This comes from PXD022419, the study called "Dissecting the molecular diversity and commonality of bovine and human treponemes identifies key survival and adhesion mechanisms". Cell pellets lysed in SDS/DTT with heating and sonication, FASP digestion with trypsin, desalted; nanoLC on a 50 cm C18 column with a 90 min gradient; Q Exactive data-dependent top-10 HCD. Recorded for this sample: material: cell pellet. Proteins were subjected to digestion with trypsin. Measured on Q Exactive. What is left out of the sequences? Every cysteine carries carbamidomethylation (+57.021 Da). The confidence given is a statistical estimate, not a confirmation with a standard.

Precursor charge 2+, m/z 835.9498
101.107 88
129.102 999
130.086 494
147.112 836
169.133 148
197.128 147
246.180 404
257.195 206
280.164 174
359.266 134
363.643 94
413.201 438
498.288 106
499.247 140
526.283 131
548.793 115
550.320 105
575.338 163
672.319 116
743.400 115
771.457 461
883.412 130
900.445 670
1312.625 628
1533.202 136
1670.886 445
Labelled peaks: 147.112 -> y1 | 246.180 -> y2 | 359.266 -> y3 | 575.338 -> y5 | 771.457 -> y7 | 257.195 -> b2 | 672.319 -> b6 | 900.445 -> b8 | 499.247 -> b9^2 | 548.793 -> b10^2 | 1312.625 -> b12 | 129.102 -> y1-H2O | 130.086 -> y1-NH3 | 883.412 -> b8-NH3 | 101.107 -> a1 | 1670.886 -> parent | 169.133 -> int. PV-CO | 197.128 -> int. PV | 413.201 -> int. PVTD | 526.283 -> int. PVTDL
Leading candidate: KKDNGEVEPVTDLVK [0.99]
Calculated monoisotopic mass: 1669.8887 Da | Mass error: -2.2 ppm | Share of listed intensity explained: 90% | Cleavages seen: 8 of 14 | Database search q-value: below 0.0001 | Protein: Lipoprotein (HMPREF9195_01444, A0AA87NQL0) | Residues: 596-610 | Neutral mass: 1669.885 Da | Residues whose order the peaks leave open: D3-E6, V7-E8, T11-D12